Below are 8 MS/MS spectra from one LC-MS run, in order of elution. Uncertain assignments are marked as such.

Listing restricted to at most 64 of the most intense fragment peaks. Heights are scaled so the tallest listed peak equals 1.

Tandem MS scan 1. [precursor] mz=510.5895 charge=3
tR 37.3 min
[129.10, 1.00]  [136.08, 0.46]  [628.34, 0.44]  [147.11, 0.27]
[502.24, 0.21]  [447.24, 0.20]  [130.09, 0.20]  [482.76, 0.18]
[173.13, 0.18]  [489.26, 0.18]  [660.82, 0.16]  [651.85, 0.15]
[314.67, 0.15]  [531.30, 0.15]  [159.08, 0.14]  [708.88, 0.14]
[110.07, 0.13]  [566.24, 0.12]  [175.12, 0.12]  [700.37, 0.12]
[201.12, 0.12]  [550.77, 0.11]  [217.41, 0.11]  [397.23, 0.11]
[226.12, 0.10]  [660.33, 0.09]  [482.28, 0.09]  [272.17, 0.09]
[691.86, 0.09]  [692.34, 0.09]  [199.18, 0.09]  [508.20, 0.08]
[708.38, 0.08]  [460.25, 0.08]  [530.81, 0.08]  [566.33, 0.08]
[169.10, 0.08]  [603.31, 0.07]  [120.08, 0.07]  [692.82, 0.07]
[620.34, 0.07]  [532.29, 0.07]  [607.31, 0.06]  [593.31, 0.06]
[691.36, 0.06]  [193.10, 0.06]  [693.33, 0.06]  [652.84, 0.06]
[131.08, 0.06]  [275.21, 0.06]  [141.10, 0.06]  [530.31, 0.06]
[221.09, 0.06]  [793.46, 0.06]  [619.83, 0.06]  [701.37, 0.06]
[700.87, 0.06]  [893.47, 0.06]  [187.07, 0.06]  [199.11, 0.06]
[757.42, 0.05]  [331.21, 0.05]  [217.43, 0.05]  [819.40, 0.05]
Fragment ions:
- 147.11: y(1)
- 131.08: y(2)++
- 482.76: y(8)++
- 566.24: b(4)
- 129.10: y(1)-H2O
- 130.09: y(1)-NH3
- 502.24: b(4)-CH4SO
- 489.26: precursor-CH4SO+++
- 120.08: Imm-F
Proposed sequence: RM(ox)FDERIFTGNK, probability 0.90
Formula: C66H104N20O20S
Error: +0.7 ppm
Intensity explained: 29%
Bond coverage: 3 of 11
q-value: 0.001

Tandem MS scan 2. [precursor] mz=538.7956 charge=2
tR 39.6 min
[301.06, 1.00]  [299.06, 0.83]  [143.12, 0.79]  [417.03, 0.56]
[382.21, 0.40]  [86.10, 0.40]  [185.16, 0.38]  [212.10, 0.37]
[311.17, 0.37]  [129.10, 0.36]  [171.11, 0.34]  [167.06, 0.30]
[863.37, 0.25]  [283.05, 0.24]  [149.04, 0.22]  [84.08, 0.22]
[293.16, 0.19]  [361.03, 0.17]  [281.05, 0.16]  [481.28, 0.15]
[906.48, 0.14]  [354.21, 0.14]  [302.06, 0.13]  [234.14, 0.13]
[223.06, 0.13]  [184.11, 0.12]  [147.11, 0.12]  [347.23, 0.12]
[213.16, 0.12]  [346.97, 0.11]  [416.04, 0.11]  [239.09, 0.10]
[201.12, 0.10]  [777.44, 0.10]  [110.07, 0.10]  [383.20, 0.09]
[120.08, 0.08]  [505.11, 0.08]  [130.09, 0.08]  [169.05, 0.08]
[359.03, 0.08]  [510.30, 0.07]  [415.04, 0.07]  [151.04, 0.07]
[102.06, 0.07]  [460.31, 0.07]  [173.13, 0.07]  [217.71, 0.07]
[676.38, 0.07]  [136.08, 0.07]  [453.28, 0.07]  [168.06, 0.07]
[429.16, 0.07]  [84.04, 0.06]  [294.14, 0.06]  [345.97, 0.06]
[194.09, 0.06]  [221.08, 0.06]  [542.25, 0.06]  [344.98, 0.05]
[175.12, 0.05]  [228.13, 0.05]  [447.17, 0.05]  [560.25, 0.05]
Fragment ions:
- 147.11: y(1)
- 234.14: y(2)
- 347.23: y(3)
- 460.31: y(4)
- 676.38: y(6)
- 777.44: y(7)
- 906.48: y(8)
- 171.11: b(2)
- 129.10: y(1)-H2O
- 130.09: y(1)-NH3
- 383.20: b(4)-H2O
- 143.12: a(2)
- 447.17: int ETTD
- 84.04: Imm-E-H2O
- 84.08: Imm-K-NH3
- 86.10: Imm-L/I
- 102.06: Imm-E
Proposed sequence: AVETTDIISK, probability 0.99
Formula: C46H81N11O18
Error: +0.5 ppm
Intensity explained: 28%
Bond coverage: 7 of 9
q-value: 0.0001

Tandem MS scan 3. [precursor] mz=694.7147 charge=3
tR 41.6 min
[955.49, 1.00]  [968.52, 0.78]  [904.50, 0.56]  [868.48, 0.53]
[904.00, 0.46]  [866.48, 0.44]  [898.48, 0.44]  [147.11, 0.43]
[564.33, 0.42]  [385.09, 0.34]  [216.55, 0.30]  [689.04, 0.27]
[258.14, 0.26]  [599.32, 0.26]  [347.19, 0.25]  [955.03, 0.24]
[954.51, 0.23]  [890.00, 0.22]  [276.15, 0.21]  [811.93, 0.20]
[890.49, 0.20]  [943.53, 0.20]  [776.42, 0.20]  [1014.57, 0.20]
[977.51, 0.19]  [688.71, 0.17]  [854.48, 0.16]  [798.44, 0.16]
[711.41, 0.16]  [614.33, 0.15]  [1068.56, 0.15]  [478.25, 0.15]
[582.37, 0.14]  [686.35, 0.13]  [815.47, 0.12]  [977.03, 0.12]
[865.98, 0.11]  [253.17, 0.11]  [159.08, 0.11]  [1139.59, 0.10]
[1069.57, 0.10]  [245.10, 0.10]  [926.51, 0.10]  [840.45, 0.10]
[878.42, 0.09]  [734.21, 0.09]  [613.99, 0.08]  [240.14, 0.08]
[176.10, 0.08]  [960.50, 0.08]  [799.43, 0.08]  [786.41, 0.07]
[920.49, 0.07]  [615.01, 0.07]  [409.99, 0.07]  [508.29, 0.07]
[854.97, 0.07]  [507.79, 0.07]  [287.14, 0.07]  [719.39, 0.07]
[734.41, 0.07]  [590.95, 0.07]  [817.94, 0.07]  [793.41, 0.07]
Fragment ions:
- 147.11: y(1)
- 276.15: y(2)
- 347.19: y(3)
- 815.47: y(7)
- 943.53: y(8)
- 1014.57: y(9)
- 507.79: y(9)++
- 564.33: y(10)++
- 786.41: y(14)++
- 582.37: b(5)
- 711.41: b(6)
- 840.45: b(7)
- 955.49: b(8)
- 478.25: b(8)++
- 1068.56: b(9)
- 1139.59: b(10)
- 776.42: b(13)++
- 811.93: b(14)++
- 868.48: b(15)++
- 904.00: b(16)++
- 968.52: b(17)++
- 258.14: y(2)-H2O
- 798.44: y(7)-NH3
- 926.51: y(8)-NH3
- 898.48: y(16)-NH3++
- 253.17: b(2)-NH3
- 688.71: precursor-H2O+++
- 689.04: precursor-NH3+++
- 508.29: y(9)++ isotope
- 904.50: b(16)++ isotope
Proposed sequence: LRQLAEEDLAQQRALAEK, probability 0.99
Formula: C88H152N28O30
Error: -0.3 ppm
Intensity explained: 63%
Bond coverage: 13 of 17
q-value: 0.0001

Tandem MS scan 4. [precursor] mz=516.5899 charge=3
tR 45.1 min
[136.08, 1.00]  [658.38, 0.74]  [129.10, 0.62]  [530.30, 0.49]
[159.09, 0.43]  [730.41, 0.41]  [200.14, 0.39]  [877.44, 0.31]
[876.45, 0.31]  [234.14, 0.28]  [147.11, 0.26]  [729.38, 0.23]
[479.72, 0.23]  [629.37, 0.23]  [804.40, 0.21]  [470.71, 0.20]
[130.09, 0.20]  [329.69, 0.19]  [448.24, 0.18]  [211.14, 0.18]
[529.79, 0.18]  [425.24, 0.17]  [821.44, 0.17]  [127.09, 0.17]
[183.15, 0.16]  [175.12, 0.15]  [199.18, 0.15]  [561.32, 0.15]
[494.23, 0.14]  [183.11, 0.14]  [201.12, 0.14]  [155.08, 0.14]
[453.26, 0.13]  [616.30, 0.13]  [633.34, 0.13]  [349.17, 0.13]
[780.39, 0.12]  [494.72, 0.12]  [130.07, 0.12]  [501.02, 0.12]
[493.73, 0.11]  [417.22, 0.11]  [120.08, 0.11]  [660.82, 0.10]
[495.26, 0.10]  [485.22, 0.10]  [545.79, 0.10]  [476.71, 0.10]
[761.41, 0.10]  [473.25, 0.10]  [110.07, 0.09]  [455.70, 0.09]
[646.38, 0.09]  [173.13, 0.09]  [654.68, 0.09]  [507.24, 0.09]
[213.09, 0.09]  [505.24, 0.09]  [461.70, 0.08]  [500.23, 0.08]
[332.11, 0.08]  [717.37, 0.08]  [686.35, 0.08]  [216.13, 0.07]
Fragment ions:
- 147.11: y(1)
- 646.38: y(5)
- 761.41: y(6)
- 876.45: y(7)
- 495.26: y(8)++
- 545.79: y(9)++
- 660.82: y(11)++
- 129.10: y(1)-H2O
- 130.09: y(1)-NH3
- 200.14: a(2)
- 877.44: y(7) isotope
Proposed sequence: NLDDTIDDETLRK, probability 0.99
Formula: C63H106N18O27
Error: +0.3 ppm
Intensity explained: 21%
Bond coverage: 7 of 12
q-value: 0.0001
Probably co-isolated: TKPDSSIYPLVDSK (3+, m/z 517.28): y(2) 234.14, y(3) 349.17, y(4) 448.24, y(5) 561.32, y(6) 658.38, b(7) 729.38, y(7) 821.44

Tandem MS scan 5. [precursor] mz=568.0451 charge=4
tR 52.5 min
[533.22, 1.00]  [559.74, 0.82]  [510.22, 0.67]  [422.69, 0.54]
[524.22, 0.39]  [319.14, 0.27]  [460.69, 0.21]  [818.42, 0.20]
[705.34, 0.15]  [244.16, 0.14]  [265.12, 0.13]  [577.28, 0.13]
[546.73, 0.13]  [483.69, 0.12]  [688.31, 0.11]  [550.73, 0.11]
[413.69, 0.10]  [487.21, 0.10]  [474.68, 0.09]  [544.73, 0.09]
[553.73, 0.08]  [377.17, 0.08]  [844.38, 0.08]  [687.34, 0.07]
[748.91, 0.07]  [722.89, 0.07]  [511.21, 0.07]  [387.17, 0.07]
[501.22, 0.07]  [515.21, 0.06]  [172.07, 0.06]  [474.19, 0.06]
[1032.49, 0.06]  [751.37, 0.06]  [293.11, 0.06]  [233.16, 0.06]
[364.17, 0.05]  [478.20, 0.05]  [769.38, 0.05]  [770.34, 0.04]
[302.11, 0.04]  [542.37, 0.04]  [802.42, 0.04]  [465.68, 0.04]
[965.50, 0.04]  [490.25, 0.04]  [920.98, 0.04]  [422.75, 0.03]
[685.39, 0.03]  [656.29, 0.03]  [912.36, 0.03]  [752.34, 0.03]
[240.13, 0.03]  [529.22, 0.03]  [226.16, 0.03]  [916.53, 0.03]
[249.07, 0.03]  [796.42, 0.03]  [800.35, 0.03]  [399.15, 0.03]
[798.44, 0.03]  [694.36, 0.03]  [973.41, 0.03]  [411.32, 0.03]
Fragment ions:
- 244.16: y(2)
- 694.36: y(13)++
- 656.29: b(6)
- 769.38: b(7)
- 226.16: y(2)-H2O
- 798.44: y(15)-H2O++
- 240.13: b(2)-H2O
- 510.22: b(5)-NH3
- 751.37: b(7)-H2O
- 752.34: b(7)-NH3
Proposed sequence: EKPDGELLGIKLESGEQSDPK, probability 0.60

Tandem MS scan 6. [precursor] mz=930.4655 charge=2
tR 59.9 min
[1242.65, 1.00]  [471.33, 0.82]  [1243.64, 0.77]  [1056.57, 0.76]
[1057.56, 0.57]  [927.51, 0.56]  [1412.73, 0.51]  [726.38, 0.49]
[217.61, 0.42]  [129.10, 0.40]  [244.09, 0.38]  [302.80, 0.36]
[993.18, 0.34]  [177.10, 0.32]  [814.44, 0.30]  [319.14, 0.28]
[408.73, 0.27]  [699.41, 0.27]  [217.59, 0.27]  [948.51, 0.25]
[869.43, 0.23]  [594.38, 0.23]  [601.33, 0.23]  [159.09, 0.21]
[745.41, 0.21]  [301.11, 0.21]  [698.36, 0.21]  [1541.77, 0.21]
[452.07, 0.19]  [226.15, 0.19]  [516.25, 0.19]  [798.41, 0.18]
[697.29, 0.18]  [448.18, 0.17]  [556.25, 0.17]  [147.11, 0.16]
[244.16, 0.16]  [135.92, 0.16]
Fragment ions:
- 147.11: y(1)
- 471.33: y(4)
- 699.41: y(6)
- 814.44: y(7)
- 927.51: y(8)
- 1056.57: y(9)
- 1242.65: y(10)
- 1412.73: y(12)
- 1541.77: y(13)
- 319.14: b(3)
- 448.18: b(4)
- 129.10: y(1)-H2O
- 698.36: y(12)-NH3++
- 177.10: a(2)
- 226.15: int PK
- 244.09: int NE
- 301.11: int NEG
- 159.09: Imm-W
Proposed sequence: GFNEGLWEIDNNPKVK, probability 0.99
Formula: C84H126N22O26
Error: -2.6 ppm
Intensity explained: 54%
Bond coverage: 9 of 15
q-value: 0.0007

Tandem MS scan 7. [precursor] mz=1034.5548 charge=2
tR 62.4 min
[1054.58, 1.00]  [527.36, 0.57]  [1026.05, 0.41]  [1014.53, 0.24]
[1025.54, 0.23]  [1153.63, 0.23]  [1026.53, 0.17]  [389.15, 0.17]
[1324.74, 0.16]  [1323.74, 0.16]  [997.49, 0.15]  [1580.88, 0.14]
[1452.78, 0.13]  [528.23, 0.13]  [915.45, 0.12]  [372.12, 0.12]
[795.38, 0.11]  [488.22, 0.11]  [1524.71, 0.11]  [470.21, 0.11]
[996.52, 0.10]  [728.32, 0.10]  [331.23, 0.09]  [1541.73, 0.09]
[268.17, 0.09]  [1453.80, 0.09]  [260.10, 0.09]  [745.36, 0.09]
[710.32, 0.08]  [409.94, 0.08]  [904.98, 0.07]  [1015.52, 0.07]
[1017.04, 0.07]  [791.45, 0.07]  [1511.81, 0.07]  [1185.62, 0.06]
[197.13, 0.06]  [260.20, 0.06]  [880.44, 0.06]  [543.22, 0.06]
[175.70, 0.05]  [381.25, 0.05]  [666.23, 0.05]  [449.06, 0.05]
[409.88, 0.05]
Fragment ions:
- 260.20: y(2)
- 331.23: y(3)
- 527.36: y(5)
- 1054.58: y(10)
- 1153.63: y(11)
- 1323.74: y(13)
- 1452.78: y(14)
- 1580.88: y(15)
- 260.10: b(2)
- 389.15: b(3)
- 488.22: b(4)
- 745.36: b(6)
- 915.45: b(8)
- 1014.53: b(9)
- 1541.73: b(14)
- 372.12: b(3)-NH3
- 470.21: b(4)-H2O
- 728.32: b(6)-NH3
- 996.52: b(9)-H2O
- 997.49: b(9)-NH3
- 1524.71: b(14)-NH3
- 1025.54: precursor-H2O++
- 1026.05: precursor-NH3++
- 197.13: int VP
- 268.17: int PVA
- 381.25: int PVAI
- 528.23: int PVSED
- 1324.74: y(13) isotope
Proposed sequence: QMEVKEGLVPVSEDPVAIK, probability 0.99
Formula: C91H154N22O30S
Error: +1.4 ppm
Intensity explained: 80%
Bond coverage: 10 of 18
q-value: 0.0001

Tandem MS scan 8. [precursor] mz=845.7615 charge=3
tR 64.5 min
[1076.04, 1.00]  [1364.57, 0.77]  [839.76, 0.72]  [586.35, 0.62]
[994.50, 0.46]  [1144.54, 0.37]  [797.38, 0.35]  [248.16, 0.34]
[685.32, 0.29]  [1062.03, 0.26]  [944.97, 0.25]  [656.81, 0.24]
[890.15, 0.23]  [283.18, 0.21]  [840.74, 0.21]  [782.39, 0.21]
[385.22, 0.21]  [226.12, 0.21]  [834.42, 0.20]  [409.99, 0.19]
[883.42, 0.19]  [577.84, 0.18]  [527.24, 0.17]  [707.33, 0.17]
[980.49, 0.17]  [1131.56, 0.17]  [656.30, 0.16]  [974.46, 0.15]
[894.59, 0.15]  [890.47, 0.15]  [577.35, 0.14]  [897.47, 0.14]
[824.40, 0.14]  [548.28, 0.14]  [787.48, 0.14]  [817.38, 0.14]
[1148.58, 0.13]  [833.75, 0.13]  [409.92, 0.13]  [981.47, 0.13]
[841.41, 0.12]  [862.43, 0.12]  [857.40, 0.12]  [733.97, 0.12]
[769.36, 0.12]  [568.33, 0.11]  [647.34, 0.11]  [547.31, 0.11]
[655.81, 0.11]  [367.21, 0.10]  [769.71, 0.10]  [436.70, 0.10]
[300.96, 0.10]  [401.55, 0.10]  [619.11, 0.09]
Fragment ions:
- 248.16: y(2)
- 385.22: y(3)
- 548.28: y(4)
- 647.34: y(5)
- 586.35: y(10)++
- 685.32: b(6)
- 1364.57: b(12)
- 817.38: b(14)++
- 944.97: b(17)++
- 994.50: b(18)++
- 1076.04: b(19)++
- 1144.54: b(20)++
- 367.21: y(3)-H2O
- 577.35: y(10)-H2O++
- 577.84: y(10)-NH3++
- 839.76: precursor-H2O+++
Proposed sequence: GLERNDSWGSFDLRAAIVYHTK, probability 0.90
Formula: C113H171N33O34
Error: -1.6 ppm
Intensity explained: 49%
Bond coverage: 7 of 21
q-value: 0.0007

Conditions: Material from Mus musculus was analysed. The study asks which proteins bind ARAF in NRAS-mutated mouse melanoma cells. Endogenous ARAF was immunoprecipitated from ARAF-only cells (BRAF and CRAF double knockout, 5 replicates) and from control cells with shRNA knockdown of ARAF (4 replicates). The immune complexes were compared by label-free quantitative LC-MS/MS. Sample conditions: strain: NRAS-mutated mouse melanoma cells; material: cultured melanoma cells; medium: HAM F-12 with 10% fetal bovine serum; extract: anti-ARAF immunoprecipitation, on-bead tryptic digest. Proteins were proteolysed with trypsin. Instrument and fragmentation method: Q Exactive HF-X, HCD.